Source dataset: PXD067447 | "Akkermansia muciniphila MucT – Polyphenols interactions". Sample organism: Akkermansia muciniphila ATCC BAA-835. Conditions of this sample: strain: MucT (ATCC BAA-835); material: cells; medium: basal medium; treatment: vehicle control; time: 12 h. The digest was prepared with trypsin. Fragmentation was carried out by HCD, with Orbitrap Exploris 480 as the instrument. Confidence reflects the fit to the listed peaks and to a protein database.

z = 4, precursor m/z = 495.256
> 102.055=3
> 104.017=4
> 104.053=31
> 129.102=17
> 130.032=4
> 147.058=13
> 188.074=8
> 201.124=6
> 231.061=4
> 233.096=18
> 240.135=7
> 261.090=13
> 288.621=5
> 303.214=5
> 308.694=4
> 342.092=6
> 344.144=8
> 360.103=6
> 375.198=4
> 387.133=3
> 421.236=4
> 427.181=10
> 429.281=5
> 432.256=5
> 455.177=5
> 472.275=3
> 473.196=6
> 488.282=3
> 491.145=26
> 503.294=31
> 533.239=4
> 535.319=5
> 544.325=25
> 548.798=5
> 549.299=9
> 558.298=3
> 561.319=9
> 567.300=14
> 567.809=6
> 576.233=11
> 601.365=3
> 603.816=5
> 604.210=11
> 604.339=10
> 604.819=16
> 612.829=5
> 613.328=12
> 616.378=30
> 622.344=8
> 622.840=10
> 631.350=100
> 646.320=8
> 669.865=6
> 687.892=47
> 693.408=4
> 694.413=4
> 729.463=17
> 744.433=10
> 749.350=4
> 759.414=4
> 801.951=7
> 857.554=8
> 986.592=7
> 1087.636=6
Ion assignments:
303.214	y2
432.256	y3
503.294	y4
616.378	y5
308.694	y5²⁺
729.463	y6
857.554	y7
429.281	y7²⁺
986.592	y8
1087.636	y9
544.325	y9²⁺
631.350	y10²⁺
421.236	y10³⁺
687.892	y11²⁺
744.433	y12²⁺
801.951	y13²⁺
261.090	b2
491.145	b4
129.102	y1-H2O
535.319	y9-H2O²⁺
622.344	y10-H2O²⁺
622.840	y10-NH3²⁺
233.096	a2
231.061	int DD
342.092	int EDD-H2O
344.144	int DDI
360.103	int EDD
472.275	int TEKI
533.239	int C(+71.04)TEK
102.055	Imm-E
104.053	Imm-M
Proposed peptide: MEDDIIC(+71.04)TEKIIAERK - 0.90
Chemical formula: C83H144N22O29S2
Calculated mass: 1976.9911 Da
Explained intensity: 68%
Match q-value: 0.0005
Neutral mass: 1976.995 Da